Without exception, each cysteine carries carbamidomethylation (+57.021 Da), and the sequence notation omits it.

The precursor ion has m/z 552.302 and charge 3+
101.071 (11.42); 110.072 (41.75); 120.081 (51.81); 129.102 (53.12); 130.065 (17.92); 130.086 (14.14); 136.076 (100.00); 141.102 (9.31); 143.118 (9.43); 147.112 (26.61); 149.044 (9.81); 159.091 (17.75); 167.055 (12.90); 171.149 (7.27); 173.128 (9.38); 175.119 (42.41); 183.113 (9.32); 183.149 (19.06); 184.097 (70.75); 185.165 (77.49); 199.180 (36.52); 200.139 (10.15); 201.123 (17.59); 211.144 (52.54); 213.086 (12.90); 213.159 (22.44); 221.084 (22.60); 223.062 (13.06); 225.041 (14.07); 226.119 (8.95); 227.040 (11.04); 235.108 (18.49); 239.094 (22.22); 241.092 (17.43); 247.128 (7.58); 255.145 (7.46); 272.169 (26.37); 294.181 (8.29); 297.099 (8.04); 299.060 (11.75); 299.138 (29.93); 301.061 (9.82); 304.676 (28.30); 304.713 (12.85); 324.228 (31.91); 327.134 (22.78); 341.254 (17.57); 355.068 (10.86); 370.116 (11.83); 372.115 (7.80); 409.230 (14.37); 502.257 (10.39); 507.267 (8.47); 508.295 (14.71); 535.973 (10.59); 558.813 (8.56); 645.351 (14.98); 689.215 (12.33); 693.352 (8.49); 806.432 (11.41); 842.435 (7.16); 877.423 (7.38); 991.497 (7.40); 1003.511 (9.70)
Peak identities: 175.119 -> y1, 272.169 -> y2, 409.230 -> y3, 508.295 -> y4, 645.351 -> y5, 1003.511 -> y8, 502.257 -> y8²⁺, 558.813 -> y9²⁺, 213.159 -> b2, 255.145 -> y2-NH3, 185.165 -> a2, 110.072 -> immonium H, 136.076 -> immonium Y
Candidate: IVYYLMNIHVHPR
How sure: near certain
Elemental formula: C78H119N21O17S
Calculated monoisotopic mass: 1653.8814 Da
Explained intensity: 30%
Bond coverage: 8 of 12
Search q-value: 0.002
Observed mass: 1653.884 Da
Order not shown by the fragments: I1-V2, M6-I8

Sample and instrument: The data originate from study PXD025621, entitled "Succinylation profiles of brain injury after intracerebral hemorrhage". Species: Mus musculus. The study asks how lysine succinylation of brain proteins changes after intracerebral hemorrhage in mice. Hemorrhage was induced by collagenase injection into the left striatum, with saline-injected sham controls. Brain tissue was taken 3 days later for label-free quantitative succinylproteomics, with three biological replicates per group. Digestion of the proteins employed trypsin. Acquisition: HCD on Q Exactive HF.